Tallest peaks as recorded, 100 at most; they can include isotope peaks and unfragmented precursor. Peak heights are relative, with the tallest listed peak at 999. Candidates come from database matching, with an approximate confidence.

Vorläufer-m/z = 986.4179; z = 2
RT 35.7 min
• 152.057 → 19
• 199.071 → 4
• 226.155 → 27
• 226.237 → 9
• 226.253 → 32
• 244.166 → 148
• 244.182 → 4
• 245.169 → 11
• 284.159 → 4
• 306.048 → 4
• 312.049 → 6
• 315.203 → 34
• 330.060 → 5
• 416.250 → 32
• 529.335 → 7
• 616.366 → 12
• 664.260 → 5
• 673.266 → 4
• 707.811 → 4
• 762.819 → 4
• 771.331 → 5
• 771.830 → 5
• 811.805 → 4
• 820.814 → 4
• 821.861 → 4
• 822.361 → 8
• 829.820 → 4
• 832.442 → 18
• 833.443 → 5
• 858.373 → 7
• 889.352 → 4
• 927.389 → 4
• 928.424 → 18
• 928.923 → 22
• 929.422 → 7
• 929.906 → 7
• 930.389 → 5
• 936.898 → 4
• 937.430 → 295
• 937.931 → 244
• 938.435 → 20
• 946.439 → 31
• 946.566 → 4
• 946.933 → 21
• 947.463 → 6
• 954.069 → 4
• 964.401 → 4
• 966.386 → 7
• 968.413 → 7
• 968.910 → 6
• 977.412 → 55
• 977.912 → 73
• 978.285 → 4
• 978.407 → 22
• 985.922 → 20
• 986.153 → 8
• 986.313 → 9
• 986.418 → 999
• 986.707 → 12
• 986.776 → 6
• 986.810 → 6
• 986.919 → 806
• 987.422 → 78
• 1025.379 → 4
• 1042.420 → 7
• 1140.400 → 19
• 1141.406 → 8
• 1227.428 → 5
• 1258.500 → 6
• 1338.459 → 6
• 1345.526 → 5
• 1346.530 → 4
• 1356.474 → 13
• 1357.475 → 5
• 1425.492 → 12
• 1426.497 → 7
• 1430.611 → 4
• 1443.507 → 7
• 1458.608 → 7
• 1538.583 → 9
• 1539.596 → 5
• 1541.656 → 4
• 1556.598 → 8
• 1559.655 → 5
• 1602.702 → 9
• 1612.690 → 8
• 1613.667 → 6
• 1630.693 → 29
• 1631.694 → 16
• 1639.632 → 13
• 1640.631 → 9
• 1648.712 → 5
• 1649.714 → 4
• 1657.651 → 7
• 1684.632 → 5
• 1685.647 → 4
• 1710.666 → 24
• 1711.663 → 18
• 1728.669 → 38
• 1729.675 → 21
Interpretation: [Acetyl]-ASENNGSRS[Phospho]DSESITAPK
How sure: probable
Alternative assignments: nothing close
Calculated monoisotopic mass: 1970.8219 Da
Mass error: -0.3 ppm
Intensity explained: 65%
Backbone bonds with an ion: 12 of 17
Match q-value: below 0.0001
Source protein: GDP-mannose 4,6 dehydratase 2 (MUR1, P93031)
Protein positions: 2-19
Species: Arabidopsis thaliana
Measured neutral mass: 1970.821 Da
Residues whose order the peaks leave open: S2-E3, G6-R8, P17-K18
Peak labels:
ion	m/z
y2-H2O	226.155
y2	244.166
y2 isotope	245.169
y3	315.203
y4	416.250
y5	529.335
y6	616.366
b13-H3PO4^2+	673.266
y13^2+	707.811
b15-NH3^2+	820.814
y15^2+	821.861
y15^2+ isotope	822.361
y8	832.442
y8 isotope	833.443
b8	858.373
b9-H3PO4	927.389
y17^2+	929.906
precursor-H3PO4^2+	937.430
precursor-H3PO4^2+ isotope	937.931
precursor-H3PO4^2+ 2nd isotope	938.435
y9	947.463
precursor-H2O^2+	977.412
precursor-NH3^2+	977.912
precursor-NH3^2+ isotope	978.407
precursor^2+	986.418
b9	1025.379
b10-H3PO4	1042.420
b10	1140.400
b10 isotope	1141.406
b11	1227.428
b12-H3PO4	1258.500
b12-H2O	1338.459
b13-H3PO4	1345.526
b13-H3PO4 isotope	1346.530
b12	1356.474
b12 isotope	1357.475
b13-H2O	1425.492
b13-H2O isotope	1426.497
b13	1443.507
b14-H3PO4	1458.608
b14-H2O	1538.583
b14-H2O isotope	1539.596
b14	1556.598
b15-H3PO4	1559.655
b16-H3PO4	1630.693
b16-H3PO4 isotope	1631.694
b15-H2O	1639.632
b15-H2O isotope	1640.631
b15	1657.651
b16-H2O	1710.666
b16-H2O isotope	1711.663
b16	1728.669
b16 isotope	1729.675

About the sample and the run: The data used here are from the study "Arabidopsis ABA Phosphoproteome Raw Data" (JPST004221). The material is from Arabidopsis thaliana. The sample: strain: Col-0; genotype: wild type; material: shoot; treatment: abscisic acid (ABA); dose: 50 µM; time: 90 min; extract: phosphopeptide enrichment (HAMMOC). Protease for the digest: trypsin. Acquisition: HCD on Q Exactive.